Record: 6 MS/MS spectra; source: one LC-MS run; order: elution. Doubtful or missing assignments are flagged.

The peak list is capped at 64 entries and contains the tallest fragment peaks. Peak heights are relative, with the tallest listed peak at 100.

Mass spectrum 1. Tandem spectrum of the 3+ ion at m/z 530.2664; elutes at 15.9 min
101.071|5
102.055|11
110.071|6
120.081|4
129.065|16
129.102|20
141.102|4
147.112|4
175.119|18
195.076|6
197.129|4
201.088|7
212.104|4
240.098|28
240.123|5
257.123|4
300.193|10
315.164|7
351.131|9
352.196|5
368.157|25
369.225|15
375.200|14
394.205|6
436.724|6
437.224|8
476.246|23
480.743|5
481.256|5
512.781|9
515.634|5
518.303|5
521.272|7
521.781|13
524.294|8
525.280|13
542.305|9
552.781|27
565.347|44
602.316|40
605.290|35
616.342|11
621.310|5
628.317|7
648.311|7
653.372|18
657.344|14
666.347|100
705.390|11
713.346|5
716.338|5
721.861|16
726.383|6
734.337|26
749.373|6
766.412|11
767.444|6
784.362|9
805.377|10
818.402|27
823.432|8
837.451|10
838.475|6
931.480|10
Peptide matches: {"EQQVK[+42.0470]EAEETAER": "90%"}
Precursor mass error: +2.1 ppm; Bonds covered: 9 of 12; From protein: Ankyrin repeat-containing protein (TGME49_216680, S8EQB0)
Peak identities: 175.119 -> y1, 375.200 -> y3, 476.246 -> y4, 605.290 -> y5, 734.337 -> y6, 805.377 -> y7, 552.781 -> y9++, 602.316 -> y10++, 666.347 -> y11++, 657.344 -> y11-H2O++, 721.861 -> y12-NH3++, 240.098 -> b2-H2O, 368.157 -> b3-H2O, 766.412 -> b6-H2O, 837.451 -> b7-H2O, 102.055 -> a1, 201.088 -> EA internal, 257.123 -> QQ internal, 300.193 -> K[+42.0470]E internal, 101.071 -> imm. Q

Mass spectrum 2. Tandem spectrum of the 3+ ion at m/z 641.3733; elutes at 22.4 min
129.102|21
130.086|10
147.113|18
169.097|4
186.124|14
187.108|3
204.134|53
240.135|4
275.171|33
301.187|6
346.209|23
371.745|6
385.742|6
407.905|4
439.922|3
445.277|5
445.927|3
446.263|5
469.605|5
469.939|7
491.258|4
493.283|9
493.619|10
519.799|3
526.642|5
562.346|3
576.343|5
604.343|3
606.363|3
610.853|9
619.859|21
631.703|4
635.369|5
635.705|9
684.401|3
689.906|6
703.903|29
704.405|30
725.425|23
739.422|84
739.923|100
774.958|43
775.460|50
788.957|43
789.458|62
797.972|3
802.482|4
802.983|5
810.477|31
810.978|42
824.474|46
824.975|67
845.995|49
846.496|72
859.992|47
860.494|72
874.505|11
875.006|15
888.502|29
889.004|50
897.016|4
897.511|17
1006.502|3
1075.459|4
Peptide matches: {"SSPK[+42.0470]AKSPVNLSPAAVAAGK": "20%", "SSPKAK[+42.0470]SPVNLSPAAVAAGK": "15%"}
Positional isomers that this scan does not fully resolve.
Peak identities under the best match: 147.113 -> y1, 204.134 -> y2, 275.171 -> y3, 346.209 -> y4, 445.277 -> y5, 684.401 -> y8, 519.799 -> b10++, 576.343 -> b11++, 619.859 -> b12++, 703.903 -> b14++, 739.422 -> b15++, 788.957 -> b16++, 824.474 -> b17++, 859.992 -> b18++, 888.502 -> b19++, 129.102 -> y1-H2O, 130.086 -> y1-NH3, 186.124 -> y2-H2O, 187.108 -> y2-NH3, 610.853 -> b12-H2O++, 635.369 -> precursor-H2O+++, 635.705 -> precursor-NH3+++, 240.135 -> PAA internal, 704.405 -> b14++ isotope, 739.923 -> b15++ isotope, 789.458 -> b16++ isotope, 824.975 -> b17++ isotope, 860.494 -> b18++ isotope, 889.004 -> b19++ isotope

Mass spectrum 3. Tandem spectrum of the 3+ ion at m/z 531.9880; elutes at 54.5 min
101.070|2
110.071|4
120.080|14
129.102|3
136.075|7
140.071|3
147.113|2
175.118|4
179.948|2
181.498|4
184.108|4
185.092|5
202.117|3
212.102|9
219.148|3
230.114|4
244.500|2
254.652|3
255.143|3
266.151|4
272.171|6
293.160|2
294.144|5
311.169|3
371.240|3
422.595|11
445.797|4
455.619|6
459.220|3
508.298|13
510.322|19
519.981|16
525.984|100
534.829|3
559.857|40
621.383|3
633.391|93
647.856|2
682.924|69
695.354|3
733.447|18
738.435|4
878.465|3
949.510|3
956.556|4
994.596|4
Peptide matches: {"QTVFVEK[+42.0470]VIHVPR": "85%"}
Precursor mass error: +1.2 ppm; Bonds covered: 11 of 12; From protein: Alveolin domain containing intermediate filament IMC14 (ALV9, A0A125YGR4)
Peak identities: 175.118 -> y1, 272.171 -> y2, 371.240 -> y3, 508.298 -> y4, 254.652 -> y4++, 621.383 -> y5, 445.797 -> y7++, 510.322 -> y8++, 559.857 -> y9++, 633.391 -> y10++, 422.595 -> y10+++, 682.924 -> y11++, 455.619 -> y11+++, 733.447 -> y12++, 230.114 -> b2, 255.143 -> y2-NH3, 212.102 -> b2-H2O, 311.169 -> b3-H2O, 459.220 -> b4-NH3, 534.829 -> b9-H2O++, 101.070 -> a1, 202.117 -> a2, 525.984 -> precursor-H2O+++, 110.071 -> imm. H, 120.080 -> imm. F

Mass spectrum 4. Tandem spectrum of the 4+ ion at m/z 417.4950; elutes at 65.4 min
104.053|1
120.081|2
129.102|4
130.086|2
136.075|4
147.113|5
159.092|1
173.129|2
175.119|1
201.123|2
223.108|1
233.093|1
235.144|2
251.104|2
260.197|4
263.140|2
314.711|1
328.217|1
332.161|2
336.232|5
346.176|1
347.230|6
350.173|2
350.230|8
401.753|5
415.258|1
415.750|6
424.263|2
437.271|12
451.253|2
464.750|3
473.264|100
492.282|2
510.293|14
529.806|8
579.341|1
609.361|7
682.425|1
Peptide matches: {"RK[+42.0470]TVTAMDIVYSLK": "85%"}
Precursor mass error: +1.3 ppm; Bonds covered: 9 of 13; From protein: Histone H4 (TGME49_239260, A0A125YHU4)
Peak identities: 147.113 -> y1, 260.197 -> y2, 347.230 -> y3, 510.293 -> y4, 609.361 -> y5, 314.711 -> b5++, 350.230 -> b6++, 415.750 -> b7++, 473.264 -> b8++, 529.806 -> b9++, 579.341 -> b10++, 129.102 -> y1-H2O, 130.086 -> y1-NH3, 492.282 -> y4-H2O, 682.425 -> b6-NH3, 464.750 -> b8-NH3++, 173.129 -> TV-CO internal, 201.123 -> TV internal, 223.108 -> YS-CO internal, 233.093 -> YS-H2O internal, 235.144 -> VY-CO internal, 251.104 -> YS internal, 263.140 -> VY internal, 332.161 -> VYS-H2O internal, 350.173 -> VYS internal, 104.053 -> imm. M, 136.075 -> imm. Y

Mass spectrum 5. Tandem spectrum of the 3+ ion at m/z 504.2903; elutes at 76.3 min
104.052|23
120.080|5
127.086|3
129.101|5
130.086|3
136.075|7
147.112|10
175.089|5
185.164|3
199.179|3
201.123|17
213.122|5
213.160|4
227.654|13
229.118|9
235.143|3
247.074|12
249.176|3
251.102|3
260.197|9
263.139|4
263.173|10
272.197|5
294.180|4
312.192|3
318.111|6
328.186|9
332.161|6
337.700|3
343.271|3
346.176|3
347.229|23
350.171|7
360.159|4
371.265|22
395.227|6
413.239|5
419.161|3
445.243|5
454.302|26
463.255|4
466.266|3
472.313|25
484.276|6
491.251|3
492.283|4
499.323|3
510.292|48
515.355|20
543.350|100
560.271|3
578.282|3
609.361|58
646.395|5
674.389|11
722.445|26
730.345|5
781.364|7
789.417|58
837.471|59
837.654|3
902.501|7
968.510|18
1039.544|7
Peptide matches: {"K[+42.0470]TVTAMDIVYSLK": "85%"}
Precursor mass error: +0.9 ppm; Bonds covered: 11 of 12; From protein: Histone H4 (TGME49_239260, A0A125YHU4)
Peak identities: 147.112 -> y1, 260.197 -> y2, 347.229 -> y3, 510.292 -> y4, 609.361 -> y5, 722.445 -> y6, 837.471 -> y7, 968.510 -> y8, 1039.544 -> y9, 272.197 -> b2, 371.265 -> b3, 472.313 -> b4, 543.350 -> b5, 674.389 -> b6, 337.700 -> b6++, 789.417 -> b7, 902.501 -> b8, 129.101 -> y1-H2O, 130.086 -> y1-NH3, 492.283 -> y4-H2O, 454.302 -> b4-H2O, 227.654 -> b4-H2O++, 263.173 -> b5-H2O++, 343.271 -> a3, 515.355 -> a5, 646.395 -> a6, 185.164 -> IV-CO internal, 201.123 -> TV internal, 213.160 -> IV internal, 229.118 -> DI internal, 235.143 -> VY-CO internal, 247.074 -> MD internal, 251.102 -> YS internal, 263.139 -> VY internal, 318.111 -> AMD internal, 328.186 -> DIV internal, 332.161 -> VYS-H2O internal, 350.171 -> VYS internal, 360.159 -> MDI internal, 419.161 -> TAMD internal, 463.255 -> IVYS internal, 491.251 -> DIVY internal, 104.052 -> imm. M, 136.075 -> imm. Y

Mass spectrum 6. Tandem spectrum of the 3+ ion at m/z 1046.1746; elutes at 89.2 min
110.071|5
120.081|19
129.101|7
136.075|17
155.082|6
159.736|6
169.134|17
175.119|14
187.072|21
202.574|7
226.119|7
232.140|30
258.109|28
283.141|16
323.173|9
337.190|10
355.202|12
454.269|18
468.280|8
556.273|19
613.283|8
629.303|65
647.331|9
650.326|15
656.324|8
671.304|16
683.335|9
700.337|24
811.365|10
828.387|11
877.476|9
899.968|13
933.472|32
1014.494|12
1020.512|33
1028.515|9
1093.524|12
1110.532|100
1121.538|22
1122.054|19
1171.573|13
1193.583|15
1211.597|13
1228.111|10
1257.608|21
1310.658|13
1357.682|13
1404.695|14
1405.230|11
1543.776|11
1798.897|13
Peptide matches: {"LPGSVPSSGNLDSVNYGSFFPGQQAPQGDGR as its M+1 isotope": "85%"}
Bonds covered: 11 of 30; From protein: AP2 domain transcription factor AP2X-8 (AP2X8, S8EVW3)
Peak identities: 175.119 -> y1, 232.140 -> y2, 629.303 -> y6, 700.337 -> y7, 828.387 -> y8, 1110.532 -> y11, 1257.608 -> y12, 355.202 -> b4, 454.269 -> b5, 1211.597 -> b13, 1310.658 -> b14, 811.365 -> y8-NH3, 1093.524 -> y11-NH3, 337.190 -> b4-H2O, 1193.583 -> b13-H2O, 155.082 -> PG internal, 226.119 -> PQ internal, 283.141 -> PGQ internal, 556.273 -> PSSGNL internal, 120.081 -> imm. F, 136.075 -> imm. Y

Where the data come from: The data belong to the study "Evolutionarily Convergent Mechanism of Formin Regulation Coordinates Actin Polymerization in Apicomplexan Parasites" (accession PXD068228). The sample was sourced from Toxoplasma gondii ME49. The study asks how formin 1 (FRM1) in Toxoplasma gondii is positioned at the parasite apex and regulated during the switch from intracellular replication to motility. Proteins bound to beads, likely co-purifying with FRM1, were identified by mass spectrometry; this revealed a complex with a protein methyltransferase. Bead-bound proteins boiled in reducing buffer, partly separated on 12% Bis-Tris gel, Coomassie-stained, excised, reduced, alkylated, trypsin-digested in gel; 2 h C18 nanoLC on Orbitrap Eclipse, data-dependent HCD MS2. The sample: strain: ME49; extract: in-gel tryptic digest. Digested with trypsin. The data come from Orbitrap Eclipse.